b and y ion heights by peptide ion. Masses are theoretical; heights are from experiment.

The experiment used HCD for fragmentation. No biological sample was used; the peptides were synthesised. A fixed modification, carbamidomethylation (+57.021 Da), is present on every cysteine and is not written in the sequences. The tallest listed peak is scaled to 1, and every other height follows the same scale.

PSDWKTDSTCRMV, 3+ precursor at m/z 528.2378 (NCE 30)
118.086 : 0.03 "y1+"
185.092 : 0.09 "b2+"
300.119 : 0.12 "b3+"
358.174 : 0.06 "b6++"
415.688 : 0.12 "b7++"
486.198 : 0.06 "b4+"
549.258 : 0.15 "y9++"
565.258 : 0.08 "y4+"
642.297 : 0.29 "y10++"
666.306 : 0.08 "y5+"
699.811 : 0.22 "y11++"
733.314 : 0.07 "b12++"
743.327 : 1.00 "y12++"
753.338 : 0.24 "y6+"
868.365 : 0.19 "y7+"
969.413 : 0.31 "y8+"

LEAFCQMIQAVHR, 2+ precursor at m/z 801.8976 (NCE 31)
175.119 : 0.68 "y1+"
243.134 : 1.00 "b2+"
312.178 : 0.59 "y2+"
314.171 : 0.81 "b3+"
411.246 : 0.29 "y3+"
461.239 : 0.11 "b4+"
482.283 : 0.33 "y4+"
571.781 : 0.24 "y9++"
610.342 : 0.75 "y5+"
645.316 : 0.29 "y10++"
680.834 : 0.43 "y11++"
723.426 : 0.73 "y6+"
745.356 : 0.16 "y12++"
749.329 : 0.06 "b6+"
854.466 : 0.71 "y7+"
880.369 : 0.10 "b7+"
982.525 : 0.69 "y8+"
1121.512 : 0.06 "b9+"
1142.556 : 0.99 "y9+"
1289.624 : 0.31 "y10+"
1360.661 : 0.33 "y11+"

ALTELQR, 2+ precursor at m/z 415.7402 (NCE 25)
175.119 : 0.06 "y1+"
185.128 : 0.23 "b2+"
286.176 : 0.04 "b3+"
303.178 : 0.06 "y2+"
323.680 : 0.13 "y5++"
380.222 : 0.03 "y6++"
416.262 : 0.25 "y3+"
545.304 : 0.19 "y4+"
646.352 : 1.00 "y5+"
759.436 : 0.02 "y6+"